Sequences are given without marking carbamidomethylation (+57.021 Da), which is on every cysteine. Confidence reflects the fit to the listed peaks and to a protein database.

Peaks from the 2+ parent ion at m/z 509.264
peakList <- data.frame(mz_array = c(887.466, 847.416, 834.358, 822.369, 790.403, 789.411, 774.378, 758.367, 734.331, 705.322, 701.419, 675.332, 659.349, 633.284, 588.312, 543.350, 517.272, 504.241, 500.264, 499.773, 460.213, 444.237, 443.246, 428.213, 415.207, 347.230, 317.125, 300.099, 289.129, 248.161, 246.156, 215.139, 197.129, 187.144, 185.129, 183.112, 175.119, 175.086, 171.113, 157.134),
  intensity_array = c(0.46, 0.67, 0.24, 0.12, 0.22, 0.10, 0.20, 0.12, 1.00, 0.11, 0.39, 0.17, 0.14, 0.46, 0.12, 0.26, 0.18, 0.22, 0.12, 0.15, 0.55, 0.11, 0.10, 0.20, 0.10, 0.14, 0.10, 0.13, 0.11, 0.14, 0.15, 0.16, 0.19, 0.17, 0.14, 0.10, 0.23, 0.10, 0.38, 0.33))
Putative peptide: GILTEEEAR 99%
Modifications: none
Molecular formula: C42H72N12O17
Bond coverage: 6 of 8
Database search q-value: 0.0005
Protein: Argininosuccinate lyase (argH, O67383)
Measured neutral mass: 1016.513 Da
Termini: one end was not made by the enzyme
Order not shown by the fragments: G1-I2
Marked peaks:
175.12,y1
246.16,y2
504.24,y4
633.28,y5
734.33,y6
847.42,y7
171.11,b2
415.21,y7-H2O++
500.26,prec-H2O++

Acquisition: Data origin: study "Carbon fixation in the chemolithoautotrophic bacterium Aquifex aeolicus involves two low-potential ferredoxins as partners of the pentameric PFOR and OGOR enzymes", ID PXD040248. Sample species: Aquifex aeolicus. The sample: strain: VF5; material: cells; medium: SME mineral medium with thiosulfate under H2/CO2; time: late exponential phase; extract: total protein extract (5% SDS), S-Trap digestion. Digest: trypsin. MS/MS on Q Exactive, fragmentation by HCD.